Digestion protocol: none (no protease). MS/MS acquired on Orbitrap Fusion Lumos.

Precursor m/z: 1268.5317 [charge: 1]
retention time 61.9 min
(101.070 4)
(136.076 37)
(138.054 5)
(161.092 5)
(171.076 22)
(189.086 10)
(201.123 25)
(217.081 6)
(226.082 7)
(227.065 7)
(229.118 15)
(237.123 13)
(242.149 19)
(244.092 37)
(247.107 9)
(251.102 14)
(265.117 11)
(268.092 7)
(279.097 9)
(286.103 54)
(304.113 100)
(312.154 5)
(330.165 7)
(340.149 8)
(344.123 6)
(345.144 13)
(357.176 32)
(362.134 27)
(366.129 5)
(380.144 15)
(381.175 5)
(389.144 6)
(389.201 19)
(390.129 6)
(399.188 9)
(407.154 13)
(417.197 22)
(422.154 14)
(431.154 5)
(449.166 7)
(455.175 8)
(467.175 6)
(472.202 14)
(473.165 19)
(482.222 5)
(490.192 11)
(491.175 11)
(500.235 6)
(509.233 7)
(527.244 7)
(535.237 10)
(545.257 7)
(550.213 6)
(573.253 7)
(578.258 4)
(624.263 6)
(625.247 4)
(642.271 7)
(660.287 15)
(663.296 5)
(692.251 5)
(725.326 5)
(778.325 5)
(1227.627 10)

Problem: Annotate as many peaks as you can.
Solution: imm(Q) (101.07) | imm(Y) (136.08) | a2 (161.09) | b2 (189.09) | b3 (304.11) | int. TDL-H2O (312.15) | int. TDL (330.17) | y2 (345.14) | int. DLQ (357.18) | int. DYT-H2O (362.13) | int. DYT (380.14) | a4 (389.20) | int. QDY (407.15) | b4 (417.20) | int. DLQD (472.20) | b5-H2O (527.24) | b5 (545.26) | b6-H2O (642.27) | b6 (660.29)

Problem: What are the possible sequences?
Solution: STDLQDYTYY, 99%

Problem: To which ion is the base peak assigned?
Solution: The ion observed at m/z 304.113 is b3. It represents the first 3 residues (STD), charge 1+.

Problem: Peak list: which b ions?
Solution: b2, b3, b4, b5 and b6.